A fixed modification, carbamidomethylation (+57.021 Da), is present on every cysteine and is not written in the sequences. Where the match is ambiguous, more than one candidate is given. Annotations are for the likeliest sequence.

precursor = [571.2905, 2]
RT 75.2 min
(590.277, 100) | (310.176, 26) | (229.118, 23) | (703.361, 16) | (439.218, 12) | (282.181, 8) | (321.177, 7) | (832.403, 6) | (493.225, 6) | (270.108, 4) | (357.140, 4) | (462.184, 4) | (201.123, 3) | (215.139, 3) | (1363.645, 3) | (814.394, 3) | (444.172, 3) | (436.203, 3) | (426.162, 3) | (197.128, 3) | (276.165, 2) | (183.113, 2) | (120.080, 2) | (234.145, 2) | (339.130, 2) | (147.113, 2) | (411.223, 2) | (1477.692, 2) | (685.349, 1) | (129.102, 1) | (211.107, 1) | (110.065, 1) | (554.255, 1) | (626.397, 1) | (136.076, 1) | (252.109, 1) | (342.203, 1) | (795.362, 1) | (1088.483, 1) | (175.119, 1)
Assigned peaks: 147.113 is y1, 234.145 is y2, 321.177 is y3, 436.203 is y4, 493.225 is y5, 590.277 is y6, 703.361 is y7, 832.403 is y8, 211.107 is b2, 310.176 is b3, 439.218 is b4, 129.102 is y1-H2O, 685.349 is y7-H2O, 814.394 is y8-H2O, 183.113 is a2, 282.181 is a3, 411.223 is a4, 201.123 is internal-VE-CO, 229.118 is internal-VE, 270.108 is internal-PGD, 342.203 is internal-VEI, 357.140 is internal-PGDS, 444.172 is internal-PGDSS
First choice: (-17.03)-QVVEIPGDSSK
Confidence in the match: almost certain, 99%
Modifications: cyclisation to pyroglutamate on the N-terminus
Calculated monoisotopic mass: 1140.5663 Da
Cleavages seen: 9 of 10
Stretches of unproven order: Q1-V2

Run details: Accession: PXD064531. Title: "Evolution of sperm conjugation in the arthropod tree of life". Sample details: organism: Cuerna striata; material: spermatostyles (pooled from several males); extract: SDS-PAGE gel slice, in-gel tryptic digest; fraction: gel slice 3. Digestion was done with trypsin. Measured on Orbitrap Fusion Lumos.